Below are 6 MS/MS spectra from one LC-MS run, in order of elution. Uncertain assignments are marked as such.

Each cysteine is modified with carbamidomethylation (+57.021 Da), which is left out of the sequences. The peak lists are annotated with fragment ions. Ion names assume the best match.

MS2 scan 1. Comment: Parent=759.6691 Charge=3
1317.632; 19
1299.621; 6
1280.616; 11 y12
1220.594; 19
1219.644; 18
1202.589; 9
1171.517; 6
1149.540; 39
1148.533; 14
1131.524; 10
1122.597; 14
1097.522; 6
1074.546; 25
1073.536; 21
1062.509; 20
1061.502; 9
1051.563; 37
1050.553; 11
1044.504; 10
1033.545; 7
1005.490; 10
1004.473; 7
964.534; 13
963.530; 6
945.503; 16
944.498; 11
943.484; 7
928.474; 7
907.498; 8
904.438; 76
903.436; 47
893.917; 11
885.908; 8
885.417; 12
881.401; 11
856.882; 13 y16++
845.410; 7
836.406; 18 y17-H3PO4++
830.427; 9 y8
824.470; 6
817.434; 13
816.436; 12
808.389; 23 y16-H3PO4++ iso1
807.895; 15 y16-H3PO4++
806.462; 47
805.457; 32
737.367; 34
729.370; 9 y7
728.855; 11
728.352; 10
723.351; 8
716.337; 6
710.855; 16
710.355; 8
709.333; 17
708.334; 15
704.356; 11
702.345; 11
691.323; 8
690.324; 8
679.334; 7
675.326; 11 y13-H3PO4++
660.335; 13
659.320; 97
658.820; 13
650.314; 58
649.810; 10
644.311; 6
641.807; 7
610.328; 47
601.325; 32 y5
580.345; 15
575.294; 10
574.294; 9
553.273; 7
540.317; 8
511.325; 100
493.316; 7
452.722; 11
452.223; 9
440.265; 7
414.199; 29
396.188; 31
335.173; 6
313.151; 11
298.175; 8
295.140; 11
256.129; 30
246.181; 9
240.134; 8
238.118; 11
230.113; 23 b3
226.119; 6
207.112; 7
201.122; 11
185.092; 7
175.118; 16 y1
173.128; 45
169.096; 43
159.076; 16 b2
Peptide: SAAYNGPPAS[Phospho]PSHETGAFAHAR at M+1 (prob. 0.45); something unlisted (prob. 0.55)
Observed mass: 2275.985 Da (M+1 peak)

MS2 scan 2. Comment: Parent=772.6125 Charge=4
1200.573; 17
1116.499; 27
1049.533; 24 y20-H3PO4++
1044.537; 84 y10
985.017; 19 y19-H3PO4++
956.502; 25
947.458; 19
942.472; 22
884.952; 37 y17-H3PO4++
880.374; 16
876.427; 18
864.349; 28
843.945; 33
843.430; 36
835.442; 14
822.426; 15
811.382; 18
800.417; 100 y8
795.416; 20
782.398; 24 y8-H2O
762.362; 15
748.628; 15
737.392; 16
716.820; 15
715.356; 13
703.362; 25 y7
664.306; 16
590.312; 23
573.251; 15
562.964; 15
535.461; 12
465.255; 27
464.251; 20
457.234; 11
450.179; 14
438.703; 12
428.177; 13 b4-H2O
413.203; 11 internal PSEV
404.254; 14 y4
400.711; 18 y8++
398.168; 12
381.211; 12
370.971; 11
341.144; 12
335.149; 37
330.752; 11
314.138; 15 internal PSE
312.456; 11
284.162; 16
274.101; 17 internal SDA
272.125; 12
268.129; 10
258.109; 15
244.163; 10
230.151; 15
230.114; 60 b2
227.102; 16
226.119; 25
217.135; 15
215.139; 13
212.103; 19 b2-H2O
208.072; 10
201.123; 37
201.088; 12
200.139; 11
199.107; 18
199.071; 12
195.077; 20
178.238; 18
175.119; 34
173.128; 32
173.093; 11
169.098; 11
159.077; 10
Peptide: TQSESETQESLT[Phospho]PSEVTKPFPPSDASVK at M+1 (prob. 0.80); TQSESETQES[Phospho]LTPSEVTKPFPPSDASVK at M+1 (prob. 0.05); something unlisted (prob. 0.15)
The fragments leave the site open.
Observed mass: 3086.421 Da (M+1 peak)

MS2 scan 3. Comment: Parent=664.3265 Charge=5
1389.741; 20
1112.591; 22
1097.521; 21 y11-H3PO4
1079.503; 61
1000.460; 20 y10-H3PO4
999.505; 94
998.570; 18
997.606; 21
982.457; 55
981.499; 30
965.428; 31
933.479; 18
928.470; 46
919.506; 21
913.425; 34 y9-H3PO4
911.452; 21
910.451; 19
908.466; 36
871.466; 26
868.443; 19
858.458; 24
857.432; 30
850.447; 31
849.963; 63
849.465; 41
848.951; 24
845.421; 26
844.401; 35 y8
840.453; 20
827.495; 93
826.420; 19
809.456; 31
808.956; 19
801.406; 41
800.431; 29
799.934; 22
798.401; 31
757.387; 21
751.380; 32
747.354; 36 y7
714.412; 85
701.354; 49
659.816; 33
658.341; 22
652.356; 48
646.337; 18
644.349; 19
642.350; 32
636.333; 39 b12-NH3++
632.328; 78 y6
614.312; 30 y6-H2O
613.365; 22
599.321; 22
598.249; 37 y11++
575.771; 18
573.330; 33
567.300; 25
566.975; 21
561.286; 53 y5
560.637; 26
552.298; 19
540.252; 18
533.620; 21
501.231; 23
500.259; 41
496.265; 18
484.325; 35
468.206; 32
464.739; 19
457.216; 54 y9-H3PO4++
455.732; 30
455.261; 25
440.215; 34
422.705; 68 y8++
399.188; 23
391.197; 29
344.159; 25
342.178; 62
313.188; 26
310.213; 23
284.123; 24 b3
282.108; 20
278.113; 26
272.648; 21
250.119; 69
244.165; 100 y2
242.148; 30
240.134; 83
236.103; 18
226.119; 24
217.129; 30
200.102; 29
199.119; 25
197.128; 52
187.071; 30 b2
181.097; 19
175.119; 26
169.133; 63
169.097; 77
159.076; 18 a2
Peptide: ADPVLLNNHSNLKPAPTVPAAPSS[Phospho]PDATSEPK at M+2 (prob. 0.60); ADPVLLNN[Deamidated]HS[Phospho]NLKPAPTVPAAPSSPDATSEPK at M+1 (prob. 0.05); ADPVLLN[Deamidated]NHS[Phospho]NLKPAPTVPAAPSSPDATSEPK at M+1 (prob. 0.05); ADPVLLNNHS[Phospho]N[Deamidated]LKPAPTVPAAPSSPDATSEPK at M+1 (prob. 0.05); something unlisted (prob. 0.25)
Observed mass: 3316.596 Da (M+2 peak)

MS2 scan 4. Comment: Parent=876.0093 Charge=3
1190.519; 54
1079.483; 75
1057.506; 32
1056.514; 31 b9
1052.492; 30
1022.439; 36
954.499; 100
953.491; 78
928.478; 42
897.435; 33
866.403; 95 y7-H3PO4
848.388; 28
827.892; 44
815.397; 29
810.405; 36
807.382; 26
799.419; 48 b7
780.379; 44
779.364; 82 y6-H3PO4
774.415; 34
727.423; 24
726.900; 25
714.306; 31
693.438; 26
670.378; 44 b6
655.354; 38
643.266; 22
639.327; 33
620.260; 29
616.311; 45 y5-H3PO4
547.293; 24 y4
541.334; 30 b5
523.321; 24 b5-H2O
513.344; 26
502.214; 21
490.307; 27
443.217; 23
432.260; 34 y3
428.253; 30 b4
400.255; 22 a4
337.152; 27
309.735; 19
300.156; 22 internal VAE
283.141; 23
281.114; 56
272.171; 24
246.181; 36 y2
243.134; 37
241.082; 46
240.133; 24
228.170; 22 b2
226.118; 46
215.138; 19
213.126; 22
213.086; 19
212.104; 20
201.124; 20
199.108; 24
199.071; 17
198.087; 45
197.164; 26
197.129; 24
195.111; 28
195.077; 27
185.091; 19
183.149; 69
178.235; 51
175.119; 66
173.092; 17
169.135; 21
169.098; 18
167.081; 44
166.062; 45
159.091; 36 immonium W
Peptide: KVAELEEEQS[Phospho]QGS[Phospho]SSYS[Phospho]DWVK (prob. 0.45); KVAELEEEQS[Phospho]QGSS[Phospho]SYS[Phospho]DWVK (prob. 0.30); KVAELEEEQSQGS[Phospho]S[Phospho]SYS[Phospho]DWVK (prob. 0.15)
The fragments leave the site open.
Observed mass: 2625.006 Da

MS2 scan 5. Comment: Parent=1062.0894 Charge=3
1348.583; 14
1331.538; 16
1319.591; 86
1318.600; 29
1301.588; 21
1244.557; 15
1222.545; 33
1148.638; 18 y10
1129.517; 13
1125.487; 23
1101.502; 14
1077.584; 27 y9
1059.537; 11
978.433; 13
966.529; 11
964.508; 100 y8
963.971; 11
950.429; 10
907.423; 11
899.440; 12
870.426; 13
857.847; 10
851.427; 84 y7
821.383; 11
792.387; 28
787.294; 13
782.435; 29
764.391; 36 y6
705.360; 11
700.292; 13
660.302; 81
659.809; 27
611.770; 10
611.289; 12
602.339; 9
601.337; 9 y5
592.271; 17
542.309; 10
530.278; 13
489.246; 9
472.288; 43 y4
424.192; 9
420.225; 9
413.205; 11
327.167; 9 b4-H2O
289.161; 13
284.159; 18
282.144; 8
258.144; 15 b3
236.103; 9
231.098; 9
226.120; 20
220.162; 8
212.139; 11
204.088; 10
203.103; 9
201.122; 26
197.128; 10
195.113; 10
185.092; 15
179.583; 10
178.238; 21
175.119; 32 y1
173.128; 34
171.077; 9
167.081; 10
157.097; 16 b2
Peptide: GVTSNT[Phospho]S[Phospho]DS[Phospho]ESSSKGQEDAILSYEPVTR (prob. 0.10); GVTSNT[Phospho]S[Phospho]DSESSS[Phospho]KGQEDAILSYEPVTR (prob. 0.10); GVTS[Phospho]NTS[Phospho]DS[Phospho]ESSSKGQEDAILSYEPVTR (prob. 0.10); GVTS[Phospho]NTS[Phospho]DSESSS[Phospho]KGQEDAILSYEPVTR (prob. 0.05); something unlisted (prob. 0.65)
The fragments leave the site open.
Observed mass: 3183.246 Da

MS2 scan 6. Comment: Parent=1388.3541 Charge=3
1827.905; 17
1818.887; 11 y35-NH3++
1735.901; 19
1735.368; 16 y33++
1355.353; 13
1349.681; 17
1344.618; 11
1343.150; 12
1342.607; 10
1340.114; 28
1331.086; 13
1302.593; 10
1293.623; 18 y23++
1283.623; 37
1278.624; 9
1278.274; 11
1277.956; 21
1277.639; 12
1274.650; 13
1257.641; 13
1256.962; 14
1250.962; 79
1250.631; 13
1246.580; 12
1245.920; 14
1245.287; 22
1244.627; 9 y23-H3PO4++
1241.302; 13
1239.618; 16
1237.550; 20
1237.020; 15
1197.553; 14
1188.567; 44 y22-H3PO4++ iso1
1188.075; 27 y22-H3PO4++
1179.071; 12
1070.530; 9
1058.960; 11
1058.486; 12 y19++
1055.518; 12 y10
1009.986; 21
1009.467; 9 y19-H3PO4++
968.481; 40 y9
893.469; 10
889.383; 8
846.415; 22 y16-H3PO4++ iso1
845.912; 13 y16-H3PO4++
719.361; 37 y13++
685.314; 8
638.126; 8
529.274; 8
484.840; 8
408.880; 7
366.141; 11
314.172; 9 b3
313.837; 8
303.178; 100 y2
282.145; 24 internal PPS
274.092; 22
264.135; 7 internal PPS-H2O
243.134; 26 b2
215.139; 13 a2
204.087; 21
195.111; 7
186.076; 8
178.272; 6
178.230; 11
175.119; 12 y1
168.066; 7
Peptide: LEAPPSPSLGSGLGSKPLPPYPTEPSS[Phospho]PERSPPSPATDQR at M+2 (prob. 0.80); LEAPPSPSLGSGLGSKPLPPYPTEPS[Phospho]SPERSPPSPATDQR at M+2 (prob. 0.10)
The fragments leave the site open.
Observed mass: 4162.040 Da (M+2 peak)

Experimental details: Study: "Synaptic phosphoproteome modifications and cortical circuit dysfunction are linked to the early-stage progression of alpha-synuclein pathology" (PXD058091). Species sampled: Mus musculus. Proteins were proteolysed with trypsin. Run on Orbitrap Fusion Lumos, fragmented with HCD.